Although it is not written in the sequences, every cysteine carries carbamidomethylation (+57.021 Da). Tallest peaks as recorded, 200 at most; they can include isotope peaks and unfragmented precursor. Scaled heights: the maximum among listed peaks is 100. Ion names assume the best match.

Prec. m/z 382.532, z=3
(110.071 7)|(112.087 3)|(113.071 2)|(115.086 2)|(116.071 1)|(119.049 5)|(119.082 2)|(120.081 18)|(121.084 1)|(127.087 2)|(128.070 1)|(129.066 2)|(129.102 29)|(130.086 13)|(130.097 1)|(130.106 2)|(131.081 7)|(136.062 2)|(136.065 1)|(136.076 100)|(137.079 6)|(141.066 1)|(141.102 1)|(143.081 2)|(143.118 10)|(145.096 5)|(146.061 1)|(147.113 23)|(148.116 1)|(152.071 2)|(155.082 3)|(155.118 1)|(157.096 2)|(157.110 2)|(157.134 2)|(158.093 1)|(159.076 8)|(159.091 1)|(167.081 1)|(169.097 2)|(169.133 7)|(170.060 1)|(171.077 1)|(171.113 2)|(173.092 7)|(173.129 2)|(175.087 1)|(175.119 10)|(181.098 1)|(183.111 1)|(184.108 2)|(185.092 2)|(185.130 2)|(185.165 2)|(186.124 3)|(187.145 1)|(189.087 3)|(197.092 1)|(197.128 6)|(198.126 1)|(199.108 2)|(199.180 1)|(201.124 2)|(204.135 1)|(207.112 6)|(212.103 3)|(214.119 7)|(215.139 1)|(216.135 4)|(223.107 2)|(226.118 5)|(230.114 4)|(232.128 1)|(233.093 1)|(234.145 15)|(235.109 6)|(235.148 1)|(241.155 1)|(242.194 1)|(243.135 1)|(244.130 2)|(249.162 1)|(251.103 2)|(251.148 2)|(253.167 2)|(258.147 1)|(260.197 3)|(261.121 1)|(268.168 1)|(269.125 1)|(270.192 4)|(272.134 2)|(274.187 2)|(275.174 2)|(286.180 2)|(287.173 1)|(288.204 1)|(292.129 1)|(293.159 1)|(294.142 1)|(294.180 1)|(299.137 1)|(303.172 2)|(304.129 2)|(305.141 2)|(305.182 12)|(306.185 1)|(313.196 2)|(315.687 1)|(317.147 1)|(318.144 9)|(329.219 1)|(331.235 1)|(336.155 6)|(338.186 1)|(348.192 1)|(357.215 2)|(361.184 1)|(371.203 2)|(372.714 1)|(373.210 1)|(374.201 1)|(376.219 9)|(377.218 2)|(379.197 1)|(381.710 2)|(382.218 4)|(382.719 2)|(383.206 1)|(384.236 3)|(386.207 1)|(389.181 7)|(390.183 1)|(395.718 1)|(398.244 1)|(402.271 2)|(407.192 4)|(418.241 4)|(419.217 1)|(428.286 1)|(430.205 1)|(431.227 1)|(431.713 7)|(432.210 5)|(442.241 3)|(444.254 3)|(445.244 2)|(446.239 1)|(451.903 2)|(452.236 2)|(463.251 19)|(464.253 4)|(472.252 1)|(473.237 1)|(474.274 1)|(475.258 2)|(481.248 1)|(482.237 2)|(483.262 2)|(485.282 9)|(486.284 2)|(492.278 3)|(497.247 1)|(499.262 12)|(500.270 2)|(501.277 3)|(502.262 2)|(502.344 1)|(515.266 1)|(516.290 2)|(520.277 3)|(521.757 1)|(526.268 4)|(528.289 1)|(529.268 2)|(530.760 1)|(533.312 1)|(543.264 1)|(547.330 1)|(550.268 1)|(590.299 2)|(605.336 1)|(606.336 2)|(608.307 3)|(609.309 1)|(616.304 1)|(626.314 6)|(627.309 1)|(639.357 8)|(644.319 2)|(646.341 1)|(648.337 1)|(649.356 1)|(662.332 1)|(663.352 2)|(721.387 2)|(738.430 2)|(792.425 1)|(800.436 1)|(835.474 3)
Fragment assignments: y1 +K (147.113); y2 +S (234.145); y3 +A (305.182); y4 +A (376.219); y5 +S (463.251); y5^2 (232.128); y6 +Y (626.314); b2 +YA (235.109); b3 +T (336.155); b4 +A (407.192); b5 +L (520.277); y1-18 (129.102); y1-17 (130.086); y2-18 (216.135); y3-18 (287.173); y5-18 (445.244); y6-18 (608.307); y7-18 (721.387); y8-18 (792.425); b3-18 (318.144); b4-18 (389.181); b5-18 (502.262); a2 (207.112); a4 (379.197); a5 (492.278); internal-AA-28 (115.086); internal-SA-28 (131.081); internal-SA-18 (141.066); internal-AA (143.081); internal-AT-28 (145.096); internal-AT-18 (155.082); internal-AL-28 (157.134); internal-SA (159.076); internal-AT (173.092); internal-AL (185.130); internal-SAA-18 (212.103); internal-YS-28 (223.107); internal-ATA-18 (226.118); internal-SAA (230.114); internal-YS-18 (233.093); internal-ATA (244.130); internal-YS (251.103); internal-SAAS (317.147); internal-ALY (348.192); internal-ATAL (357.215); Imm-Y (136.076); y1-18+i (130.106); Imm-Y+i (137.079); y1+i (148.116); y2+i (235.148); y3+i (306.185); b4-18+i (390.183); y5+i (464.253); y6-18+i (609.309)
Candidates:
#1 YATALYSAASK: 99%
Theoretical neutral mass: 1144.5764 Da
Explained intensity: 53%
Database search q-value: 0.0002
Precursor neutral mass: 1144.574 Da
Order taken from the database: Y1-A2

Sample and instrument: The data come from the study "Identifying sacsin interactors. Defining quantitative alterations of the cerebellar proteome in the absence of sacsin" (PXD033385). Species listed for the study: Homo sapiens and Mus musculus. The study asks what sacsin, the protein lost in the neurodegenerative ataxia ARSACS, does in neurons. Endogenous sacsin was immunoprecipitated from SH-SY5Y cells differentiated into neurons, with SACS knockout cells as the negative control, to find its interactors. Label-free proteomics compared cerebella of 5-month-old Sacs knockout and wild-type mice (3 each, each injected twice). Proteins were subjected to digestion with trypsin. These are HCD spectra.